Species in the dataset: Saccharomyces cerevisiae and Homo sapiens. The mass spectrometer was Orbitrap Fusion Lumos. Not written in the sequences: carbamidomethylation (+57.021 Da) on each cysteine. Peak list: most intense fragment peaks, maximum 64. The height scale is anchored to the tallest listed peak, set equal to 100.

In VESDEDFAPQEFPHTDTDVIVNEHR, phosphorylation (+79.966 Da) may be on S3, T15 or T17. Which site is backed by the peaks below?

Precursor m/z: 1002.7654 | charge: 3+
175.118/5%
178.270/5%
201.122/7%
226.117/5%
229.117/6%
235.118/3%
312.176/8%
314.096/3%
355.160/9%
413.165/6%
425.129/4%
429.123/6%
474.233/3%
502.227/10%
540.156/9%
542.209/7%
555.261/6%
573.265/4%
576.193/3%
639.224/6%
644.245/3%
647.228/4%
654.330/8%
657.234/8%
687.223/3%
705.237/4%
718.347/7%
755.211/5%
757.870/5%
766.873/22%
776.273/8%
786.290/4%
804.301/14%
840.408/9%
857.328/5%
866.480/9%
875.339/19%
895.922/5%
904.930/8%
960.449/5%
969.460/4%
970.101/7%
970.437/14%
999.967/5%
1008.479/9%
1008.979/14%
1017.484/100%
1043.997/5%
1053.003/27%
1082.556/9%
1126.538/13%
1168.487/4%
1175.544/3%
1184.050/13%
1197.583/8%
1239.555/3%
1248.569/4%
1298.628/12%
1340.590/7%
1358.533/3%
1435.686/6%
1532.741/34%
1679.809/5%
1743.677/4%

Agreement with y17(2+) at 1017.484, y18(2+) at 1053.003 and y13 at 1532.741 is found for S3 but not for T15. The site that agrees with y17(2+) at 1017.484, y18(2+) at 1053.003 and y13 at 1532.741 is S3 and not T17. Modified at S3: VES[+79.9663]DEDFAPQEFPHTDTDVIVNEHR.

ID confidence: confident
Fragment annotation:
175.118	y1
201.122	a2
226.117	PQ internal
229.117	b2
235.118	PH internal
312.176	y2
355.160	PQE internal
413.165	b4-H3PO4
502.227	PQEF internal
542.209	b5-H3PO4
555.261	y4
654.330	y5
657.234	b6-H3PO4
718.347	y12(2+)
755.211	b6
757.870	y13-H2O(2+)
766.873	y13(2+)
804.301	b7-H3PO4
840.408	y14(2+)
866.480	y7
875.339	b8-H3PO4
895.922	y15-H2O(2+)
904.930	y15(2+)
960.449	y16-NH3(2+)
970.101	parent-H3PO4(3+)
970.437	parent-H3PO4(3+) M+1
1008.479	y17-H2O(2+)
1008.979	y17-NH3(2+)
1017.484	y17(2+)
1043.997	y18-H2O(2+)
1053.003	y18(2+)
1082.556	y9
1126.538	y19(2+)
1175.544	y20-NH3(2+)
1184.050	y20(2+)
1197.583	y10
1239.555	y21-H2O(2+)
1248.569	y21(2+)
1298.628	y11
1340.590	y23-H3PO4(2+)
1435.686	y12
1532.741	y13
1679.809	y14